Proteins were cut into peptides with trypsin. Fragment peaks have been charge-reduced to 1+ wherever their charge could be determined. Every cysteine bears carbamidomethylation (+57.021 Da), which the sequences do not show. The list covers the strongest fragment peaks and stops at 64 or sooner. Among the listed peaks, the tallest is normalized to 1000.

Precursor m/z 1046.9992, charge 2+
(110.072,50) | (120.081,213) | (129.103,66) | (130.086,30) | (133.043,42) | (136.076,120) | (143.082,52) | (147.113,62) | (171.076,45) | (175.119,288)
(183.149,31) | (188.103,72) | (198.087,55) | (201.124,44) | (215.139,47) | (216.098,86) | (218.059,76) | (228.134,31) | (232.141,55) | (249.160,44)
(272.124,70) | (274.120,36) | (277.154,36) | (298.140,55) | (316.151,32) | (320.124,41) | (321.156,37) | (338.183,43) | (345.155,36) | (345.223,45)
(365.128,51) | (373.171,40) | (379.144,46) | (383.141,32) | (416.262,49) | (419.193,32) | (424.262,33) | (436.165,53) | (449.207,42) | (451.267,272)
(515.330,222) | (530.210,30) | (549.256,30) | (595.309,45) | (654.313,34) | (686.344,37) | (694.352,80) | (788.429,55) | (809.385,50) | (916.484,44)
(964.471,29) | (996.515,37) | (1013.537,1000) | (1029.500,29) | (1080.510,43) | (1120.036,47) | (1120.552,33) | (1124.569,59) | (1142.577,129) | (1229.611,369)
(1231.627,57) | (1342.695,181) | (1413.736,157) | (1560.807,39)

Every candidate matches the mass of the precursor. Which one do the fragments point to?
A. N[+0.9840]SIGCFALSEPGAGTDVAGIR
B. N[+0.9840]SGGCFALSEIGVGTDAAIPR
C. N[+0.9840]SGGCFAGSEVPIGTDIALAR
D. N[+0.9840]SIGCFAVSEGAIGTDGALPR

(A)

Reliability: highly likely, 95%
Peak labels: imm F (120.081) | imm C(cam) (133.043) | y1+ (175.119) | internal-SI (201.124) | internal-GC (218.059) | internal-VAG (228.134) | b3-H2O+ (298.140) | b3+ (316.151) | y3+ (345.223) | internal-GCF (365.128) | b4+ (373.171) | internal-CFA (379.144) | y4+ (416.262) | internal-GCFA (436.165) | y5+ (515.330) | y8+ (788.429) | y10+ (916.484) | y11-NH3+ (996.515) | y11+ (1013.537) | y12-H2O+ (1124.569) | y12+ (1142.577) | y13+ (1229.611) | y14+ (1342.695) | y15+ (1413.736) | y16+ (1560.807)